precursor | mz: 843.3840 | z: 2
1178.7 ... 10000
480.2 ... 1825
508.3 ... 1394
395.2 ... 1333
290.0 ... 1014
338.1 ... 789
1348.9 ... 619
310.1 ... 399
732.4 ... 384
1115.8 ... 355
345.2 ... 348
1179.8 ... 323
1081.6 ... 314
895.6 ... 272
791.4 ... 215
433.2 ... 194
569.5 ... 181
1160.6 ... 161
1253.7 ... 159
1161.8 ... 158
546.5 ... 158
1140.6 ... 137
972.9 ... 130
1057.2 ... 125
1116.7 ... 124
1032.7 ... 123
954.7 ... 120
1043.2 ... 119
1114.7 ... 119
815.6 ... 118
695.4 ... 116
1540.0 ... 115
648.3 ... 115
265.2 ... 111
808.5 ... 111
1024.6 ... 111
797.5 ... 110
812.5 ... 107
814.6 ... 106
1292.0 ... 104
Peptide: YC[+71.0371]GIPGEYWLGNDK (prob. 75%) or anything else (prob. 25%)
Fragment matches:
| m/z | ion |
|---|---|
| 732.4 | y6 |
| 895.6 | y7 +Y |
| 1081.6 | y9 +GE |
| 1178.7 | y10 +P |
| 1348.9 | y12 +GI |
| 338.1 | b2 +YC[+71.0371] |
| 395.2 | b3 +G |
| 508.3 | b4 +I |
| 791.4 | b7 +PGE |
| 1140.6 | b9 +YW |
| 1253.7 | b10 +L |
| 310.1 | a2 |
| 480.2 | a4 |
| 1179.8 | y10 13C |

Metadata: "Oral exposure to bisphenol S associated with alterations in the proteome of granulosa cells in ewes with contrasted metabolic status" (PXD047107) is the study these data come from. Origin (species): Ovis aries. Experimental condition: strain: Ile-de-France; material: granulosa cells from preovulatory follicles; fraction: gel band 3. The peptides come from proteins digested with trypsin. Spectra from LTQ Orbitrap Velos. Fragment tolerance: 0.5 m/z.